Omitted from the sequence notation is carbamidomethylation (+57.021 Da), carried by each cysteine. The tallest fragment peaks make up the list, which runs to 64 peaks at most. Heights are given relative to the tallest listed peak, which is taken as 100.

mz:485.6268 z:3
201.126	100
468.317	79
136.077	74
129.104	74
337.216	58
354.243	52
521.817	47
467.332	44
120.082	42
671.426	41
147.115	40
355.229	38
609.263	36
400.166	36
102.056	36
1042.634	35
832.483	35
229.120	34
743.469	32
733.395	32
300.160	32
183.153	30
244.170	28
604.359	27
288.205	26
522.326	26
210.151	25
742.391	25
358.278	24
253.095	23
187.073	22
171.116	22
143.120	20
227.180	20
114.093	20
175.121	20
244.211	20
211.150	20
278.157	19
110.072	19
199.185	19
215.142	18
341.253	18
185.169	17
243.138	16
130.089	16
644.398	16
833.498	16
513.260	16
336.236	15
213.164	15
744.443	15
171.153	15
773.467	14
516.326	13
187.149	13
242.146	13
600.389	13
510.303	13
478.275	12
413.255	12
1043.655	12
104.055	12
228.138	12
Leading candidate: LGEIPIVESEIKK
Chance of being right: 0.99
Runners-up: nothing close
Calculated mass: 1453.8392 Da; Precursor error: +13.3 ppm; Bonds covered: 8 of 12; Measured neutral mass: 1453.859 Da; Order not fixed by the main ion series: L1-G2, S9-K12
Peak identities:
201.126	100 n/a
468.317	79 n/a
136.077	74 n/a
129.104	74 y1-H2O
337.216	58 n/a
354.243	52 n/a
521.817	47 y9^2+
467.332	44 n/a
120.082	42 n/a
671.426	41 n/a
147.115	40 y1
355.229	38 n/a
609.263	36 n/a
400.166	36 n/a
102.056	36 immonium E
1042.634	35 y9
832.483	35 y7
229.120	34 n/a
743.469	32 n/a
733.395	32 y6
300.160	32 b3
183.153	30 n/a
244.170	28 n/a
604.359	27 y5
288.205	26 n/a
522.326	26 n/a
210.151	25 n/a
742.391	25 n/a
358.278	24 n/a
253.095	23 n/a
187.073	22 n/a
171.116	22 b2
143.120	20 a2
227.180	20 n/a
114.093	20 n/a
175.121	20 n/a
244.211	20 n/a
211.150	20 n/a
278.157	19 n/a
110.072	19 n/a
199.185	19 n/a
215.142	18 n/a
341.253	18 n/a
185.169	17 n/a
243.138	16 n/a
130.089	16 y1-NH3
644.398	16 n/a
833.498	16 b8-H2O
513.260	16 n/a
336.236	15 n/a
213.164	15 n/a
744.443	15 n/a
171.153	15 n/a
773.467	14 n/a
516.326	13 n/a
187.149	13 n/a
242.146	13 n/a
600.389	13 n/a
510.303	13 b5
478.275	12 n/a
413.255	12 n/a
1043.655	12 n/a
104.055	12 n/a
228.138	12 n/a

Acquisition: The biological material was derived from Homo sapiens. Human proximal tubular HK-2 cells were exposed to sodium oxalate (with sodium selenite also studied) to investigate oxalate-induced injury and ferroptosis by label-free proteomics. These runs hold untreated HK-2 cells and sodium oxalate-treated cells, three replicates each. Sample conditions: strain: HK-2; material: cells. Proteolysis was carried out with trypsin. MS2 spectra: HCD, acquired on Q Exactive.